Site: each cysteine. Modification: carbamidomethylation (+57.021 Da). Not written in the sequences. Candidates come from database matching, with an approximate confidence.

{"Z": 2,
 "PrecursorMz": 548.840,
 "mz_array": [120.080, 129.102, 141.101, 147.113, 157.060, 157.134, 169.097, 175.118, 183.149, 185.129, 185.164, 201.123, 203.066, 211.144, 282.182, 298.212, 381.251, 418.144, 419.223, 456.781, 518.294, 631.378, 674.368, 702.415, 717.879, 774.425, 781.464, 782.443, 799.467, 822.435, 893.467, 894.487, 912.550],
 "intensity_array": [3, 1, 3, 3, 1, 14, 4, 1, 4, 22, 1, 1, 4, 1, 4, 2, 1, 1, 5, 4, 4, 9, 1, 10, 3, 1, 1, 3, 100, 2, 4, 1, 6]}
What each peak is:
129.10  y1-18
141.10  int. PA-28
147.11  y1
157.13  a2
169.10  int. PA
183.15  int. LP-28
185.13  b2
211.14  int. LP
282.18  int. LPA
298.21  b3
381.25  int. PALV
419.22  y4
456.78  y9^2
518.29  y5
631.38  y6
702.42  y7
781.46  y8-18
782.44  y8-17
799.47  y8
912.55  y9
Interpretation: ALLPALVNGTK [99%]
Modifications: none
Chemical formula: C50H89N13O14
Share of listed intensity explained: 89%
Observed mass: 1095.665 Da

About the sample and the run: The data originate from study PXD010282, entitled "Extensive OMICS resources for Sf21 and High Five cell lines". Species in the dataset: Spodoptera frugiperda and Trichoplusia ni. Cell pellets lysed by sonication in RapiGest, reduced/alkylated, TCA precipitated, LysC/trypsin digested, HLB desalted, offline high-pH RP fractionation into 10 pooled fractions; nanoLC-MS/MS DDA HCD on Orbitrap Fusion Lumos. Experimental condition: strain: High Five; material: cells; extract: tryptic peptides, high pH reversed-phase prefractionated; method: MaxQuant Andromeda peak list, HCD FTMS. The sample was digested using trypsin. Fragments with a clear isotope pattern were recalculated as singly charged ions.